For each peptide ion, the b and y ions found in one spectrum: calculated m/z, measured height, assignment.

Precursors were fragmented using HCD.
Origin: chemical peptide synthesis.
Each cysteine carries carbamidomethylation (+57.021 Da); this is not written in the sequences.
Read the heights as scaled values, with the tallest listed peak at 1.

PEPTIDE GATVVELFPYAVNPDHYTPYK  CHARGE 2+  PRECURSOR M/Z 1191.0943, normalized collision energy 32
m/z 1564.743 I 1.000 (y(13))
m/z 1020.479 I 0.261 (y(8))
m/z 1711.812 I 0.250 (y(14))
m/z 329.182 I 0.249 (b(4))
m/z 808.399 I 0.237 (y(6))
m/z 557.293 I 0.196 (b(6))
m/z 407.229 I 0.194 (y(3))
m/z 230.114 I 0.171 (b(3))
m/z 1134.521 I 0.169 (y(9))
m/z 670.377 I 0.155 (b(7))
m/z 428.250 I 0.127 (b(5))
m/z 508.277 I 0.121 (y(4))
m/z 782.875 I 0.101 (y(13)^2)
m/z 1233.590 I 0.096 (y(10))
m/z 1304.627 I 0.084 (y(11))
m/z 817.445 I 0.078 (b(8))
m/z 1953.938 I 0.055 (y(16))
m/z 1467.690 I 0.055 (y(12))
m/z 856.409 I 0.053 (y(14)^2)
m/z 310.176 I 0.035 (y(2))
m/z 147.113 I 0.029 (y(1))
m/z 923.426 I 0.026 (y(7))
m/z 1076.541 I 0.014 (y(18)^2)
m/z 1974.960 I 0.011 (b(18))
m/z 129.066 I 0.005 (b(2))

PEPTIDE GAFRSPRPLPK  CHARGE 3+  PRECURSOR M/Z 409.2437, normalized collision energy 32
m/z 491.783 I 1.000 (b(9)^2)
m/z 386.714 I 0.177 (b(7)^2)
m/z 435.241 I 0.161 (b(8)^2)
m/z 244.166 I 0.092 (y(2))
m/z 147.113 I 0.042 (y(1))
m/z 129.066 I 0.033 (b(2))
m/z 540.309 I 0.026 (b(10)^2)
m/z 432.235 I 0.019 (b(4))
m/z 519.267 I 0.016 (b(5))
m/z 454.302 I 0.009 (y(4))
m/z 397.748 I 0.008 (y(7)^2)
m/z 869.474 I 0.007 (b(8))
m/z 354.232 I 0.004 (y(6)^2)
m/z 772.421 I 0.004 (b(7))
m/z 707.456 I 0.004 (y(6))
m/z 794.488 I 0.003 (y(7))
m/z 276.134 I 0.003 (b(3))
m/z 227.655 I 0.003 (y(4)^2)
m/z 357.250 I 0.003 (y(3))
m/z 475.798 I 0.003 (y(8)^2)
m/z 584.851 I 0.003 (y(10)^2)
m/z 308.664 I 0.002 (b(6)^2)
m/z 216.621 I 0.002 (b(4)^2)
m/z 616.320 I 0.002 (b(6))
m/z 260.137 I 0.001 (b(5)^2)

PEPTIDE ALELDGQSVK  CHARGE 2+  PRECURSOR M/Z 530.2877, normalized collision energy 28
m/z 875.447 I 1.000 (y(8))
m/z 185.128 I 0.669 (b(2))
m/z 746.404 I 0.655 (y(7))
m/z 633.320 I 0.498 (y(6))
m/z 314.171 I 0.277 (b(3))
m/z 518.293 I 0.249 (y(5))
m/z 333.213 I 0.085 (y(3))
m/z 147.113 I 0.061 (y(1))
m/z 494.769 I 0.060 (y(9)^2)
m/z 427.255 I 0.026 (b(4))
m/z 438.227 I 0.026 (y(8)^2)
m/z 246.181 I 0.025 (y(2))
m/z 317.164 I 0.024 (y(6)^2)
m/z 988.531 I 0.020 (y(9))
m/z 542.282 I 0.018 (b(5))
m/z 461.272 I 0.018 (y(4))
m/z 373.706 I 0.013 (y(7)^2)
m/z 814.394 I 0.004 (b(8))

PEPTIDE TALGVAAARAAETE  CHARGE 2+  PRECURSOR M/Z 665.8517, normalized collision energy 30
m/z 889.437 I 1.000 (y(9))
m/z 173.092 I 0.632 (b(2))
m/z 1045.527 I 0.526 (y(11))
m/z 818.400 I 0.399 (y(8))
m/z 343.198 I 0.371 (b(4))
m/z 249.108 I 0.367 (y(2))
m/z 747.363 I 0.229 (y(7))
m/z 148.060 I 0.172 (y(1))
m/z 442.266 I 0.162 (b(5))
m/z 286.176 I 0.161 (b(3))
m/z 988.506 I 0.156 (y(10))
m/z 1082.595 I 0.148 (b(12))
m/z 1158.611 I 0.132 (y(12))
m/z 676.326 I 0.087 (y(6))
m/z 953.553 I 0.084 (b(11))
m/z 811.478 I 0.043 (b(9))
m/z 513.303 I 0.037 (b(6))
m/z 378.151 I 0.030 (y(3))
m/z 882.516 I 0.028 (b(10))
m/z 579.809 I 0.018 (y(12)^2)
m/z 1183.643 I 0.017 (b(13))
m/z 584.340 I 0.017 (b(7))
m/z 441.761 I 0.015 (b(10)^2)
m/z 541.801 I 0.011 (b(12)^2)
m/z 520.225 I 0.011 (y(5))
m/z 494.757 I 0.008 (y(10)^2)
m/z 477.280 I 0.008 (b(11)^2)
m/z 406.243 I 0.007 (b(9)^2)
m/z 449.188 I 0.006 (y(4))
m/z 592.325 I 0.006 (b(13)^2)
m/z 1229.648 I 0.006 (y(13))
m/z 655.377 I 0.005 (b(8))
m/z 445.222 I 0.003 (y(9)^2)

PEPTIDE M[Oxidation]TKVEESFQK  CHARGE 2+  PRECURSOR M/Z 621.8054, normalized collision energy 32
m/z 147.113 I 1.000 (y(1))
m/z 866.425 I 0.588 (y(7))
m/z 767.357 I 0.532 (y(6))
m/z 249.090 I 0.487 (b(2))
m/z 275.171 I 0.429 (y(2))
m/z 509.272 I 0.378 (y(4))
m/z 638.314 I 0.231 (y(5))
m/z 605.296 I 0.207 (b(5))
m/z 821.371 I 0.198 (b(7))
m/z 422.240 I 0.194 (y(3))
m/z 994.520 I 0.190 (y(8))
m/z 476.254 I 0.173 (b(4))
m/z 497.764 I 0.158 (y(8)^2)
m/z 377.185 I 0.132 (b(3))
m/z 734.339 I 0.084 (b(6))
m/z 968.439 I 0.066 (b(8))
m/z 548.288 I 0.053 (y(9)^2)
m/z 433.716 I 0.047 (y(7)^2)
m/z 411.189 I 0.043 (b(7)^2)
m/z 1095.568 I 0.036 (y(9))

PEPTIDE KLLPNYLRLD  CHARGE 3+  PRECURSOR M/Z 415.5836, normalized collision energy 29
m/z 403.230 I 1.000 (y(3))
m/z 516.314 I 0.677 (y(4))
m/z 355.270 I 0.569 (b(3))
m/z 679.377 I 0.306 (y(5))
m/z 566.366 I 0.252 (b(5))
m/z 452.323 I 0.143 (b(4))
m/z 134.045 I 0.072 (y(1))
m/z 729.429 I 0.054 (b(6))
m/z 247.129 I 0.049 (y(2))
m/z 793.420 I 0.049 (y(6))
m/z 340.192 I 0.046 (y(5)^2)
m/z 242.186 I 0.044 (b(2))
m/z 445.740 I 0.037 (y(7)^2)
m/z 499.811 I 0.020 (b(8)^2)
m/z 258.661 I 0.017 (y(4)^2)
m/z 283.687 I 0.006 (b(5)^2)
m/z 502.282 I 0.004 (y(8)^2)
m/z 890.473 I 0.004 (y(7))
m/z 226.665 I 0.003 (b(4)^2)